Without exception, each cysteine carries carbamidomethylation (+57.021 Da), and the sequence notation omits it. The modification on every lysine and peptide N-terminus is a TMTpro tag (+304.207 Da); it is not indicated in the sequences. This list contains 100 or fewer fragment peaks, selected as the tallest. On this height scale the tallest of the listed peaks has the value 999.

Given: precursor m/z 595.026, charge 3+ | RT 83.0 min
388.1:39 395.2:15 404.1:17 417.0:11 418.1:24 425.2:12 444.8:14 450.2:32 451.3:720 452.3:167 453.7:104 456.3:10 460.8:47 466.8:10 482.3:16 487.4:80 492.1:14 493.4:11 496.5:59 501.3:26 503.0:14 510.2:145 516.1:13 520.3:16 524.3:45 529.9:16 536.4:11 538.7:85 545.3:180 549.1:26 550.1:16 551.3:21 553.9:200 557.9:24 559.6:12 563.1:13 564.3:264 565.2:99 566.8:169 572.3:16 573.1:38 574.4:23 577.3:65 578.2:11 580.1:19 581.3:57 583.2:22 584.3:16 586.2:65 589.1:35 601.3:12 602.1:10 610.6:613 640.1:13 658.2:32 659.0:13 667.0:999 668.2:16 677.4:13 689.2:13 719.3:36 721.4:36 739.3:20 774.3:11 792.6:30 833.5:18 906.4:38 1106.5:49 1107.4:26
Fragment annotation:
451.3  y1 +K
564.3  y2 +I
418.1  b1 +I
549.1  b2 +M
460.8  b5^2+ +QEN
510.2  b6^2+ +V
610.6  b8^2+ +SL
667.0  b9^2+ +I
501.3  b6-H2O^2+
553.9  y7^2+ or b7^2+
589.1  p-H2O^3+
452.3  y1 M+1
565.2  y2 M+1
Peptide call: IMQENVSLIK - 0.98
Mods: only the fixed ones | Explained intensity: 65% | Backbone bonds with an ion: 6 of 9 | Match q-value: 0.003 | Protein's organism: Homo sapiens

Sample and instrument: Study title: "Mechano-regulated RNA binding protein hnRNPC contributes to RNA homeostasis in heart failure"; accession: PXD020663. The sample was taken from Homo sapiens. The digesting enzyme was trypsin. Fragmentation: CID; instrument: Orbitrap Fusion Lumos. MS2 resolution: low (0.5 m/z tolerance).